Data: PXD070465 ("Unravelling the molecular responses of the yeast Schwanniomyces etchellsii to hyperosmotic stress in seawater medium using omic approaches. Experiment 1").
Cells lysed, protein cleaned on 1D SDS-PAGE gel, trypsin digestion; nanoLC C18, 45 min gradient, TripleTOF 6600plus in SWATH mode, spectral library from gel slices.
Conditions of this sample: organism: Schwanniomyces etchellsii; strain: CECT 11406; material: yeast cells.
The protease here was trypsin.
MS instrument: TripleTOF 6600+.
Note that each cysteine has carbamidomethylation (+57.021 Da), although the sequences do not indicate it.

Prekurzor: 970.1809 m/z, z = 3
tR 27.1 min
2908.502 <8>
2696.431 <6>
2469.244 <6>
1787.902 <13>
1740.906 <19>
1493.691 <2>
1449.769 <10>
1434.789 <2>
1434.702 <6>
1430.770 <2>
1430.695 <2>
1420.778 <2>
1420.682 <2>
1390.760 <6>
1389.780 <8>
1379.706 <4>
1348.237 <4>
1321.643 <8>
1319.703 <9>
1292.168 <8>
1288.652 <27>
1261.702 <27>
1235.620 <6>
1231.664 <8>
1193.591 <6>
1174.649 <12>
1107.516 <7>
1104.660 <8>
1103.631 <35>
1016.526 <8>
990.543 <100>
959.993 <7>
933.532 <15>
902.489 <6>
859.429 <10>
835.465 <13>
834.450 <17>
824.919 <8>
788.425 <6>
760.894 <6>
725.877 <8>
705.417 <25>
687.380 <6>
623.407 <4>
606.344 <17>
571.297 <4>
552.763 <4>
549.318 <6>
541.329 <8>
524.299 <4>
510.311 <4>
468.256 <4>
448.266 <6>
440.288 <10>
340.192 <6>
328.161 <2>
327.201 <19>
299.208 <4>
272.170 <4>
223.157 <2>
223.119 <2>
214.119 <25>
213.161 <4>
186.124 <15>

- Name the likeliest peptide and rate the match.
  NVILTPHIGGSTEEAQSAIGVEVGTSLTK, probability 99%

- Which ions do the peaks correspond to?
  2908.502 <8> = none
2696.431 <6> = none
2469.244 <6> = y25+
1787.902 <13> = b18-H2O+
1740.906 <19> = none
1493.691 <2> = none
1449.769 <10> = none
1434.789 <2> = none
1434.702 <6> = none
1430.770 <2> = none
1430.695 <2> = none
1420.778 <2> = none
1420.682 <2> = none
1390.760 <6> = none
1389.780 <8> = y14+
1379.706 <4> = none
1348.237 <4> = y27++
1321.643 <8> = none
1319.703 <9> = b13+
1292.168 <8> = none
1288.652 <27> = none
1261.702 <27> = y13+
1235.620 <6> = none
1231.664 <8> = none
1193.591 <6> = none
1174.649 <12> = y12+
1107.516 <7> = none
1104.660 <8> = none
1103.631 <35> = y11+
1016.526 <8> = none
990.543 <100> = y10+
959.993 <7> = b19++
933.532 <15> = y9+
902.489 <6> = none
859.429 <10> = b17-NH3++
835.465 <13> = none
834.450 <17> = y8+
824.919 <8> = none
788.425 <6> = none
760.894 <6> = none
725.877 <8> = none
705.417 <25> = y7+
687.380 <6> = none
623.407 <4> = none
606.344 <17> = y6+
571.297 <4> = none
552.763 <4> = none
549.318 <6> = y5+
541.329 <8> = b5+
524.299 <4> = b5-NH3+
510.311 <4> = none
468.256 <4> = none
448.266 <6> = none
440.288 <10> = b4+
340.192 <6> = none
328.161 <2> = none
327.201 <19> = b3+
299.208 <4> = a3+
272.170 <4> = none
223.157 <2> = none
223.119 <2> = none
214.119 <25> = b2+
213.161 <4> = VI internal
186.124 <15> = a2+

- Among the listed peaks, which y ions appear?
  y5, y6, y7, y8, y9, y10, y11, y12, y13, y14, y25 and y27.

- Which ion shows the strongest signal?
  The identity of the m/z 990.543 peak is y10+: the last 10 residues (GVEVGTSLTK), charge 1+.

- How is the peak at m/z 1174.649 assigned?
  Assignment for m/z 1174.649: y12+, i.e. the last 12 residues (AIGVEVGTSLTK), charge 1+.